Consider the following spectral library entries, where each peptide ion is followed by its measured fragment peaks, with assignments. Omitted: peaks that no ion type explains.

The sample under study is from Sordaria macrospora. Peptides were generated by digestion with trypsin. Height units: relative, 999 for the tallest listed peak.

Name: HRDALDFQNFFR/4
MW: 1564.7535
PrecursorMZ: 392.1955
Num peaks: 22
120.081 651 immonium F
158.093 28 y1-17
175.119 133 y1
205.101 26 b3^2
240.619 35 b4^2
294.167 14 b2
305.161 35 y2-17
322.186 220 y2
409.194 19 b3
452.233 17 y3-17
469.255 110 y3
480.231 62 b4
492.240 21 b8^2
566.271 121 y4-17
583.299 143 y4
593.314 120 b5
690.333 27 b6-18
691.316 14 b6-17
694.331 25 y5-17
708.343 999 b6
855.414 124 b7
983.467 12 b8
Match probability: 99%

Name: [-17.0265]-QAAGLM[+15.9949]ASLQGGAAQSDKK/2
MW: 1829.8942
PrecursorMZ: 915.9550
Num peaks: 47
129.102 138 y1-18
130.086 41 y1-17
147.113 92 y1
219.080 79 internal M[+15.9949]A
226.119 31 a3
254.114 77 b3
257.197 25 y2-18
261.127 28 internal LM[+15.9949]
275.208 326 y2
283.139 60 a4
288.102 59 internal M[+15.9949]AS-18
306.112 33 internal M[+15.9949]AS
311.135 514 b4
318.146 77 internal GLM[+15.9949]
389.184 67 internal AGLM[+15.9949]
390.235 49 y3
396.224 406 a5
424.219 999 b5
477.268 264 y4
507.255 139 b6-64
571.252 863 b6
588.299 51 y5-17
605.324 123 y5
642.292 243 b7
665.326 41 b8-64
676.362 217 y6
711.310 142 b8-18
729.331 82 b8
747.395 77 y7
804.418 161 y8
824.404 92 b9-18
861.442 760 y9
907.450 87 prec-17^2
971.487 65 y10-18
972.477 404 y10-17
989.493 342 y10
1027.483 33 b11
1102.582 364 y11
1172.597 48 y12-17
1189.617 561 y12
1242.638 44 y13-18
1243.641 52 y13-17
1260.652 483 y13
1343.688 108 y14-64
1390.677 35 y14-17
1407.696 105 y14
1408.699 144 y14 13C
Match probability: 99%